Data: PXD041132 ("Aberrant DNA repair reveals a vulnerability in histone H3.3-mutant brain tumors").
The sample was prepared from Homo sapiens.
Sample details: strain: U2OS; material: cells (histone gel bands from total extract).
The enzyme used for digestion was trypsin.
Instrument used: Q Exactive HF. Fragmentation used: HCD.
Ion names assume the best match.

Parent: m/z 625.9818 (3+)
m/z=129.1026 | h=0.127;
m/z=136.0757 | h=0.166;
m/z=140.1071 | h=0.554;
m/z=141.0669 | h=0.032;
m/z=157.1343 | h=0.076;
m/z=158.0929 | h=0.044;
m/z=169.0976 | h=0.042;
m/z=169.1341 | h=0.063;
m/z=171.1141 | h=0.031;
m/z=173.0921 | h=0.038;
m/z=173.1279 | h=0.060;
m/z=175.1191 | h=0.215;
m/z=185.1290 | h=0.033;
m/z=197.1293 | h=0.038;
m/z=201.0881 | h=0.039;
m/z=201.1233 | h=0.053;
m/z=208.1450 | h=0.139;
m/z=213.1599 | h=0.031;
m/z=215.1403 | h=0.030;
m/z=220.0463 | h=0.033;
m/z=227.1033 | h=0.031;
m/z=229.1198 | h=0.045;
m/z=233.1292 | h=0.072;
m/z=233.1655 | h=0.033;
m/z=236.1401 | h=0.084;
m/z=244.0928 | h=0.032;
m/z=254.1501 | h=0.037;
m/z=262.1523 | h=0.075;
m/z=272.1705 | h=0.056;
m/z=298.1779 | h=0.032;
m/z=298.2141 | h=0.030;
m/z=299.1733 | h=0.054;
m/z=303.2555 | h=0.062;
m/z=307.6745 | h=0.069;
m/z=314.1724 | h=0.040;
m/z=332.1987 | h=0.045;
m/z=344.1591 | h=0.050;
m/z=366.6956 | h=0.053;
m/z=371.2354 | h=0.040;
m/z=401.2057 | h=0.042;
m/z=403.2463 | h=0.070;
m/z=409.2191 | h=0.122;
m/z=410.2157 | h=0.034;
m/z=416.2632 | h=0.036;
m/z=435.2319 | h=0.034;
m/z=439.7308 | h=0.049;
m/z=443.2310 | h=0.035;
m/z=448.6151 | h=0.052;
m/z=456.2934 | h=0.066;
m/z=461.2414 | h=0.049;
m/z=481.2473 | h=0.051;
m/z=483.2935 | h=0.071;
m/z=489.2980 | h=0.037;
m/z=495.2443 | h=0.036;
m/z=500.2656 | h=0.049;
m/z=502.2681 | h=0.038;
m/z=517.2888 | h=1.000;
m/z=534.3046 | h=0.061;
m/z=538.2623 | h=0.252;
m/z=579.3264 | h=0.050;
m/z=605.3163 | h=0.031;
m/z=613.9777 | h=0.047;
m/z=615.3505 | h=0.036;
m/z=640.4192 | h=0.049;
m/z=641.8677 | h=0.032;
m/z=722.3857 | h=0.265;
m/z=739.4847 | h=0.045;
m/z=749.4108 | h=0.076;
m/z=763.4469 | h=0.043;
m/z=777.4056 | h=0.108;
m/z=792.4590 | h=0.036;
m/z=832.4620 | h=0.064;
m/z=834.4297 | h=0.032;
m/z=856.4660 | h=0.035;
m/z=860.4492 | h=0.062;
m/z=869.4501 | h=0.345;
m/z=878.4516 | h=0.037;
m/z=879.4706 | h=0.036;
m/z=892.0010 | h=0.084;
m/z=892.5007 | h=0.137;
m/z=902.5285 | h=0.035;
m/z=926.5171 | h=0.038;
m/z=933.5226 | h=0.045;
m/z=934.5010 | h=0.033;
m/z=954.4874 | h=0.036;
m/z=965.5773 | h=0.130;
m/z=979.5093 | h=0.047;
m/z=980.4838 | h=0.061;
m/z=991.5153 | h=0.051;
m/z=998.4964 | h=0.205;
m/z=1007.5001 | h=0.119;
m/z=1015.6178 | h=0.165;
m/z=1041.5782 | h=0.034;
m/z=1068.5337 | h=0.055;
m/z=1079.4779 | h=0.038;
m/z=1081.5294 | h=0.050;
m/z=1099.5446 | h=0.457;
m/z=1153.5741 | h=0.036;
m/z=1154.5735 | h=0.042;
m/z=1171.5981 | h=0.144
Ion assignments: [(175.12, "y1 +R"), (262.15, "y2 +S"), (409.22, "y3 +F"), (538.26, "y4 +E"), (722.39, "y5 +K[+56.0262]"), (869.45, "y6 +F"), (435.23, "y6++"), (998.50, "y7 +E"), (1099.54, "y8 +T"), (403.25, "b3 +RVF"), (517.29, "b4 +N"), (307.67, "b5++ +P"), (777.41, "b6 +Y"), (878.45, "b7 +T"), (439.73, "b7++"), (1007.50, "b8 +E"), (1154.57, "b9 +F"), (158.09, "y1-NH3"), (980.48, "y7-H2O"), (1081.53, "y8-H2O"), (500.27, "b4-NH3"), (860.45, "b7-H2O"), (495.24, "b8-H2O++"), (489.30, "a4"), (749.41, "a6"), (314.17, "internal K[+56.0262]E"), (332.20, "internal FK[+56.0262]"), (443.23, "internal EFK[+56.0262]-H2O"), (461.24, "internal EFK[+56.0262]"), (136.08, "Imm-Y")]
Candidates:
1. RVFNPYTEFK[+56.0262]EFSR | 90%
Modifications: propionylation on K10
Theoretical neutral mass: 1874.9315 Da
Mass error: -4.2 ppm
Cleavages seen: 11 of 13
Organism: Homo sapiens
Order taken from the database: R1-F3